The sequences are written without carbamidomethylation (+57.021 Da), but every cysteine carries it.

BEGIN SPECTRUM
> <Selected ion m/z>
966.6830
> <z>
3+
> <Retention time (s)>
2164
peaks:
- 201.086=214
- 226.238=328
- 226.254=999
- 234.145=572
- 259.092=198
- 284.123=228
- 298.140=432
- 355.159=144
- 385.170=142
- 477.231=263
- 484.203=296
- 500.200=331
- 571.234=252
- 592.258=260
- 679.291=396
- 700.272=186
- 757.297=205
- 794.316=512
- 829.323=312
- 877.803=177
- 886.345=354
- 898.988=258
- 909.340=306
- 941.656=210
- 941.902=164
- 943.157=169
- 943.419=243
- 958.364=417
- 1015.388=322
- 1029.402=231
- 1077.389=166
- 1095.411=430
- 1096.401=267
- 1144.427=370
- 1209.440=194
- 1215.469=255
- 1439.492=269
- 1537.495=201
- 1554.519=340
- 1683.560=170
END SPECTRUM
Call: DAPAESDAEEEAEDDDNEGDDSDNESK (secure)
Chemical formula: C109H160N30O63
Calculated mass: 2897.0238 Da
Matched intensity: 68%
Bond coverage: 19 of 26
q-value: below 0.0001
Residues whose order the peaks leave open: D1-P3, D7-A8, E18-G19, N24-E25, S26-K27
Annotated peaks:
ion	m/z
internal-AE	201.09
y2	234.15
internal-EE	259.09
b3	284.12
internal-PAE	298.14
b4	355.16
internal-PAES	385.17
y4	477.23
b5	484.20
internal-PAESD	500.20
b6	571.23
y5	592.26
y6	679.29
b8	757.30
y7	794.32
y16(2+)	877.80
b9	886.35
y8	909.34
b10	1015.39
y10-H2O	1077.39
y10	1095.41
b11	1144.43
y11	1209.44
b12	1215.47
y13	1439.49
y14-NH3	1537.50
y14	1554.52
y15	1683.56

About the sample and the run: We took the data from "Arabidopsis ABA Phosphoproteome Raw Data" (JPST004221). The sample derives from Arabidopsis thaliana. The sample: strain: Col-0; genotype: wild type; material: shoot; treatment: abscisic acid (ABA); dose: 50 µM; time: 90 min; extract: phosphopeptide enrichment (HAMMOC). Digestion enzyme: trypsin. Note that the data were acquired on Q Exactive with HCD fragmentation.